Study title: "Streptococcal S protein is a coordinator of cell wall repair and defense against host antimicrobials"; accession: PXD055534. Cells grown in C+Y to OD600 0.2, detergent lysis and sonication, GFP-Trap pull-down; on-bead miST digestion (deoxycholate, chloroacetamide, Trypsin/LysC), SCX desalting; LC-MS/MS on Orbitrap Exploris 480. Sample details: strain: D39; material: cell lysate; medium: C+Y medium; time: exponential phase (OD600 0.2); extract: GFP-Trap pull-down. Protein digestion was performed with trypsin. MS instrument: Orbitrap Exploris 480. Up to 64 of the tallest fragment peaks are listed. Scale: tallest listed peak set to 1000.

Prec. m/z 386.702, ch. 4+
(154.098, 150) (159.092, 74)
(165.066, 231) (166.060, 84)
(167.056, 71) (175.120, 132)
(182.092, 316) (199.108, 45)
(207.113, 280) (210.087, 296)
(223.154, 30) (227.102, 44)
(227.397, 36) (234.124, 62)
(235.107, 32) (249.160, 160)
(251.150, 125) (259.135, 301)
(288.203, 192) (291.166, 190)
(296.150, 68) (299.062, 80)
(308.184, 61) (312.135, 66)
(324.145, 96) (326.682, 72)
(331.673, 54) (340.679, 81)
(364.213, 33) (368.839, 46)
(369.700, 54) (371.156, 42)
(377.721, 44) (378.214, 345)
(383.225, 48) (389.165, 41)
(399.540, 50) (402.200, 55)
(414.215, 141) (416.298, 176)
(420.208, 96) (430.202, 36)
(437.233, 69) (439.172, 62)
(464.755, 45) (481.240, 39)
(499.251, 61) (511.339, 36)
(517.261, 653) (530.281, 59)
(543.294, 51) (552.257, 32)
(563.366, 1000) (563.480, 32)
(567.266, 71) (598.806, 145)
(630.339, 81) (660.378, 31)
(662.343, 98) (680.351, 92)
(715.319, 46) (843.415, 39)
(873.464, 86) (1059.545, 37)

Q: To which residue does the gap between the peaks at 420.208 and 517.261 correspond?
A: The match is proline (P): gap 97.053, residue mass 97.053.

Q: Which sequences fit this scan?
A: AYIHWDKLPEGSK [confident]

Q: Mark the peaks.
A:
imm W	159.09
a2	207.11
b4-H2O^2+	234.12
b2	235.11
y5^2+	259.14
y3	291.17
int PEGS	371.16
y10^3+	399.54
y4-H2O	402.20
int YIH	414.22
y4	420.21
y8^2+	437.23
int HWD	439.17
y5-H2O	499.25
y5	517.26
y9^2+	530.28
int WDKL	543.29
int IHWD	552.26
int HWDK	567.27
y10^2+	598.81
y6	630.34
y8	873.46
y9	1059.55

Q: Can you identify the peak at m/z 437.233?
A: That's y8^2+ at m/z 437.233, in other words the last 8 residues (DKLPEGSK), charge 2+.